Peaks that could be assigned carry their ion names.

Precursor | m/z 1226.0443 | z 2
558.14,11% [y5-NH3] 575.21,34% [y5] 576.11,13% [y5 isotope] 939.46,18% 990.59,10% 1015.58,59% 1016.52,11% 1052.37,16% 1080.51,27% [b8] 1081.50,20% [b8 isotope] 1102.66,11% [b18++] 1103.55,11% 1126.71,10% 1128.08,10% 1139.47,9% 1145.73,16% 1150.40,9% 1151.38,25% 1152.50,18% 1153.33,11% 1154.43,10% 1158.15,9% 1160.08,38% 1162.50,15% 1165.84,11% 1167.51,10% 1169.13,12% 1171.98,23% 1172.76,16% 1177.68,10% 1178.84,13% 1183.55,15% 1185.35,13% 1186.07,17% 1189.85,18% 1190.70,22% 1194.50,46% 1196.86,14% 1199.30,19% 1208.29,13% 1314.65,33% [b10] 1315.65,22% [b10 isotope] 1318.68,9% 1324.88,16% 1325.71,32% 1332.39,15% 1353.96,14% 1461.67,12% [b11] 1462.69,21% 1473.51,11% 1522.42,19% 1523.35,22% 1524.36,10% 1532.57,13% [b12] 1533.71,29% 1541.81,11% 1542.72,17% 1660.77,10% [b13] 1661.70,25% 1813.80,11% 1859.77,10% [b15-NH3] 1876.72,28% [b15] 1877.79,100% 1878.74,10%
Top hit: [+229.1629]-GHLDAELDAYM[+15.9949]AQTDPETND, 90%
Mods: a TMT 6/10/11-plex tag on the N-terminus and oxidation on M11
Monoisotopic mass: 2450.0747 Da
Protein: Chromatin target of PRMT1 protein (Chtop, Q9CY57)
Protein's organism: Mus musculus
Order not shown by the fragments: G1-D8, A9-Y10, T14-D15, P16-T18, N19-D20

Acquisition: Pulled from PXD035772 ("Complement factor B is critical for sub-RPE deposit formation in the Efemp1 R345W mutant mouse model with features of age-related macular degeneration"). The sample under study is from Mus musculus. Protease used: trypsin. The instrument in this experiment was Orbitrap Fusion Lumos; ions were fragmented by CID. Fragment m/z values are accurate only to about 0.5.